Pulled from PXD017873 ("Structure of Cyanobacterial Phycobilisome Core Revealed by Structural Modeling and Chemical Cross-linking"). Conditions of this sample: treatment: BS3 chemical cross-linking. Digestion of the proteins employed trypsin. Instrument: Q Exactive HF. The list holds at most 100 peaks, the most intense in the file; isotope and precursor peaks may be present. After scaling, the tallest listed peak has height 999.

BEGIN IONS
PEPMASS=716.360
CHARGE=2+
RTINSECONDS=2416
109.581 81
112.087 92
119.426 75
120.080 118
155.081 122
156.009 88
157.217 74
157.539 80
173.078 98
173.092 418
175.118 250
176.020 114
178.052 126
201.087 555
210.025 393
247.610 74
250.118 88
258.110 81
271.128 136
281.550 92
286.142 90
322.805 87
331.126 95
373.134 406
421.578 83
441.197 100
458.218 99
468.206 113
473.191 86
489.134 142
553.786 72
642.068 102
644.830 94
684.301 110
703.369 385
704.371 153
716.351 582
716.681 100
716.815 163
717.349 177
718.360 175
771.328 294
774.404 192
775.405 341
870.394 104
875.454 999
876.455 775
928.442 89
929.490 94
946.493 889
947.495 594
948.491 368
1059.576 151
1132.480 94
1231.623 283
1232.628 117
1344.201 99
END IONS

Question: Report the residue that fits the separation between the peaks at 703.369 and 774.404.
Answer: Difference 71.035, in line with alanine (A) (residue mass 71.037).

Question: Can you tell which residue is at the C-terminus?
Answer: Arginine [R].

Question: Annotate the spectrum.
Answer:
- y1, 175.118
- y6, 703.369
- y7, 774.404
- y8, 875.454
- y9, 946.493
- y10, 1059.576
- y12, 1231.623
- b2, 201.087
- b3, 258.110
- b4, 373.134
- b5-H2O, 468.206
- a2, 173.092
- prec^2, 716.351
- imm R-NH3, 112.087
- y6+i, 704.371
- y8+i, 876.455
- y9+i, 947.495
- y9+2i, 948.491
- y12+i, 1232.628

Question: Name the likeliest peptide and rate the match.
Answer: AEGDLATANEALTR
Assignment confidence: 99%

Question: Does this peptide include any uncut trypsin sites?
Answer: No missed sites.